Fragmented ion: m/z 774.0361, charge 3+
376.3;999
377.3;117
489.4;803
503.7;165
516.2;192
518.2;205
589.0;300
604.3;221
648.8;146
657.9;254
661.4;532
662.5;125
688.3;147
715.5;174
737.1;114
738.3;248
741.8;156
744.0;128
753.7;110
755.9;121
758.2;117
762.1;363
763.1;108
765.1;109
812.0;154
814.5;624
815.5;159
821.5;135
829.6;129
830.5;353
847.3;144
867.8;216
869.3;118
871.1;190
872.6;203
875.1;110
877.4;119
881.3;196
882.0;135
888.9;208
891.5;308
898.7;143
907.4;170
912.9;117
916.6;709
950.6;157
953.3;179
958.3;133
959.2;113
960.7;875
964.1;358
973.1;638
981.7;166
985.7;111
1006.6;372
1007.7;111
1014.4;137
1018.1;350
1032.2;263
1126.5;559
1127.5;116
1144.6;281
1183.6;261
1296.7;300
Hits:
  EQTTVDHFWGLDDDGDLK(tmt)	99%
Calculated monoisotopic mass: 2319.0858 Da; Explained intensity: 54%; Source protein: SUN domain-containing protein 1 (SUN1, O94901); Protein positions: 142-159; Organism: Homo sapiens; Observed mass: 2319.086 Da; Order taken from the database: E1-Q2, T4-V5, D6-H7, F8-W9, G10-L11
Matched peaks:
y1+ 376.3
y2+ 489.4
y3+ 604.3
y4+ 661.4
y6+ 891.5
y7+ 1006.6
y7++ 503.7
y9++ 589.0
y11++ 755.9
y13++ 881.3
y15++ 981.7
y16++ 1032.2
b9+ 1144.6
b11++ 657.9
b12++ 715.5
b14++ 830.5
b16++ 916.6
b17++ 973.1
y13-H2O++ 872.6
b9-H2O+ 1126.5
b14-H2O++ 821.5
b16-H2O++ 907.4
b17-H2O++ 964.1
y1+ iso1 377.3
y4+ iso1 662.5
y7+ iso1 1007.7
b9-H2O+ iso1 1127.5

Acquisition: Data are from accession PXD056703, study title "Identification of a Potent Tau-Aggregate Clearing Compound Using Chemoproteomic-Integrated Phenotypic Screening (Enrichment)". The specimen is from Homo sapiens. The sample: strain: SH-SY5Y; material: cell lysate; extract: streptavidin enrichment of probe-labelled proteins. The peptides result from digestion with trypsin. Measured on Orbitrap Fusion Lumos (CID). Expect fragment mass errors of up to 0.5 m/z.